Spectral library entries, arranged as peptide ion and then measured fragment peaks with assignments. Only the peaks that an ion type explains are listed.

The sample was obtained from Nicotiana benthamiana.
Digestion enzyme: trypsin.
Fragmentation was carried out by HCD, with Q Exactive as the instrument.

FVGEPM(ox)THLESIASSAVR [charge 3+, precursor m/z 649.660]
<pre>
173.128|0.12 internal SI-CO
175.118|0.25 y1
201.123|0.16 internal SI
219.149|1.00 a2
247.143|0.25 b2
304.165|0.11 b3
519.289|0.11 y5
590.327|0.20 y6
627.323|0.17 y12-NH3++
725.882|0.39 y14-CH4SO++
748.883|0.11 y14-H2O++
757.883|0.99 y14++
790.443|0.14 y8
818.917|0.34 y16-CH4SO++
841.906|0.09 y16-H2O++
850.913|0.59 y16++
919.484|0.25 y9
1032.570|0.25 y10
1169.624|0.11 y11
1170.628|0.11 y11 M+1
1270.670|0.10 y12
</pre>
Estimated confidence: 99%